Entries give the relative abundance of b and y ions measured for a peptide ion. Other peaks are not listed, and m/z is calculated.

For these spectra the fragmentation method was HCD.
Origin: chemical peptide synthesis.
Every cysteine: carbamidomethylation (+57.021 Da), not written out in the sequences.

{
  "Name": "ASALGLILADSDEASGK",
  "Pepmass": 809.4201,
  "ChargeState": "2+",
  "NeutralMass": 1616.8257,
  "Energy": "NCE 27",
  "masses": [147.113, 230.114, 291.166, 400.219, 513.303, 626.387, 739.471, 808.332, 879.369, 992.453, 1105.537, 1275.643],
  "heights": [26, 16, 10, 26, 47, 26, 14, 28, 84, 100, 60, 36],
  "annotation": ["y1+", "b3+", "y3+", "b5+", "b6+", "b7+", "b8+", "y8+", "y9+", "y10+", "y11+", "y13+"]
}

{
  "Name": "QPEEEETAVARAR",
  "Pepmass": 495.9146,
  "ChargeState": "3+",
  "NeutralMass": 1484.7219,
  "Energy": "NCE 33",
  "masses": [175.119, 226.119, 237.151, 246.156, 286.685, 322.204, 372.727, 437.249, 473.294, 501.770, 566.291, 630.813, 656.312, 679.339],
  "heights": [16, 4, 5, 3, 5, 11, 47, 51, 4, 77, 92, 100, 18, 16],
  "annotation": ["y1+", "b2+", "y4++", "y2+", "y5++", "y6++", "y7++", "y8++", "y4+", "y9++", "y10++", "y11++", "b12++", "y12++"]
}

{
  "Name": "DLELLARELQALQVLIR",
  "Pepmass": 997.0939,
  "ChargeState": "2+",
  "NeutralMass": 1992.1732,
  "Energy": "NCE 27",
  "masses": [175.119, 229.118, 288.203, 358.161, 401.287, 471.245, 500.355, 584.329, 591.330, 626.848, 628.414, 683.390, 705.433, 741.498, 747.420, 761.975, 796.954, 811.467, 812.535, 818.517, 853.496, 883.038, 939.580, 940.594, 1053.678, 1181.652, 1182.720, 1252.690, 1365.774, 1493.832, 1592.901, 1705.985, 1819.069],
  "heights": [24, 2, 2, 8, 5, 7, 2, 5, 2, 7, 4, 5, 2, 4, 6, 2, 9, 6, 4, 36, 2, 3, 100, 31, 6, 3, 7, 5, 5, 3, 3, 1, 9],
  "annotation": ["y1+", "b2+", "y2+", "b3+", "y3+", "b4+", "y4+", "b5+", "b10++", "b11++", "y5+", "b12++", "y12++", "y6+", "b13++", "y13++", "b14++", "b7+", "y7+", "y14++", "b15++", "y15++", "y16++", "y8+", "y9+", "b10+", "y10+", "b11+", "b12+", "b13+", "b14+", "b15+", "b16+"]
}

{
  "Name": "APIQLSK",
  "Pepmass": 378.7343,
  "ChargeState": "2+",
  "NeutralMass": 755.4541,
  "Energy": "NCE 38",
  "masses": [147.113, 169.097, 234.145, 282.181, 343.216, 347.229, 475.287, 588.372, 685.424],
  "heights": [100, 60, 100, 6, 43, 71, 50, 89, 13],
  "annotation": ["y1+", "b2+", "y2+", "b3+", "y6++", "y3+", "y4+", "y5+", "y6+"]
}

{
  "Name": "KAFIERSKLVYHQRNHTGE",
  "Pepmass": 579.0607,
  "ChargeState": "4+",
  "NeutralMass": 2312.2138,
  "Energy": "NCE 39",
  "masses": [148.060, 200.139, 205.082, 306.130, 347.208, 421.199, 443.188, 489.729, 557.231, 571.260, 575.636, 589.334, 620.794, 624.352, 656.345, 677.337, 705.368, 713.333, 729.047, 832.468, 841.391, 978.450, 1141.513, 1240.582],
  "heights": [100, 18, 57, 28, 3, 7, 12, 33, 4, 18, 6, 10, 7, 11, 22, 6, 33, 31, 57, 29, 45, 39, 17, 6],
  "annotation": ["y1+", "b2+", "y2+", "y3+", "b3+", "y7++", "y4+", "y8++", "y5+", "y9++", "y14+++", "b5+", "y10++", "b15+++", "y16+++", "y11++", "y17+++", "y6+", "y18+++", "b7+", "y7+", "y8+", "y9+", "y10+"]
}

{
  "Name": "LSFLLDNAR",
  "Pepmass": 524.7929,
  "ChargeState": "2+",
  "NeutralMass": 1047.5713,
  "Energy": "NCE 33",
  "masses": [175.119, 201.123, 246.156, 348.192, 351.201, 360.199, 424.735, 461.276, 475.226, 588.310, 701.394, 848.462, 935.495],
  "heights": [8, 14, 2, 13, 1, 24, 2, 3, 44, 100, 56, 44, 34],
  "annotation": ["y1+", "b2+", "y2+", "b3+", "y6++", "y3+", "y7++", "b4+", "y4+", "y5+", "y6+", "y7+", "y8+"]
}